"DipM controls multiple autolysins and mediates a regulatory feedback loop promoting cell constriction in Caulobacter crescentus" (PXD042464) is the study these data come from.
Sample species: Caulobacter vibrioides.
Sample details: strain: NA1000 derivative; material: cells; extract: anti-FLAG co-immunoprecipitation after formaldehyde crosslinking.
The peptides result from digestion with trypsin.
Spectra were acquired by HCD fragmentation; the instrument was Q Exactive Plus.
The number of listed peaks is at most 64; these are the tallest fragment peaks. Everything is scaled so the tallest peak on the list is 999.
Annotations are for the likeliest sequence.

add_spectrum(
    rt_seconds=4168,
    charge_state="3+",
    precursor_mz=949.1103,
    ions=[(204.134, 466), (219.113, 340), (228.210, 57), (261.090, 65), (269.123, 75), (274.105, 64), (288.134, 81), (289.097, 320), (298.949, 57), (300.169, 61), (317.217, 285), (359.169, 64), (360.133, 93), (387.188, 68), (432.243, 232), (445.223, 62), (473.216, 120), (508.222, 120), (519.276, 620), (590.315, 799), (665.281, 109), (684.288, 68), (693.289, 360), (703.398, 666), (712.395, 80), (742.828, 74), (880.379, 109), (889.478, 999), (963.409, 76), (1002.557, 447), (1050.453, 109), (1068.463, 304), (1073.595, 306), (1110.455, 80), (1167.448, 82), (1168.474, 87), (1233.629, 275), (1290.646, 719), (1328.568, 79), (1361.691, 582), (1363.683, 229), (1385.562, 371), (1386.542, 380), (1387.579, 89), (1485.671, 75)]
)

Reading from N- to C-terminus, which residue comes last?
Lysine (K).

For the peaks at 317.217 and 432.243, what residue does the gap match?
The gap equals 115.026 and corresponds to aspartate (D), which has a residue mass of 115.027.

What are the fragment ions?
204.134 → y2 +GK
317.217 → y3 +L
432.243 → y4 +D
519.276 → y5 +S
590.315 → y6 +A
703.398 → y7 +L
889.478 → y8 +W
1002.557 → y9 +L
1073.595 → y10 +A
1233.629 → y11 +C[Carbamidomethyl]
1290.646 → y12 +G
1361.691 → y13 +A
219.113 → b2 +AF
508.222 → b5 +SAM
880.379 → b8 +KED
1068.463 → b10 +TS
1328.568 → b12 +ME
1385.562 → b13 +G
693.289 → b13(2+)
742.828 → b14(2+) +V
288.134 → b3-H2O
359.169 → b4-H2O
963.409 → b9-H2O
1050.453 → b10-H2O
684.288 → b13-H2O(2+)
261.090 → internal-ME
274.105 → internal-ASD
289.097 → internal-AGC[Carbamidomethyl]
300.169 → internal-LW
360.133 → internal-AGC[Carbamidomethyl]A
387.188 → internal-LASD

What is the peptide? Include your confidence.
{"AFSAMKEDTSMEGVAGC[Carbamidomethyl]ALWLASDLGK": "almost certain, 99%"}

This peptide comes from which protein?
Enoyl-[acyl-carrier-protein] reductase [NADH] (fabI, A0A0H3CEH0), residues 221 to 247.

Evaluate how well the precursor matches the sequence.
Compared with the calculated m/z (949.1117), the error amounts to -1.5 ppm.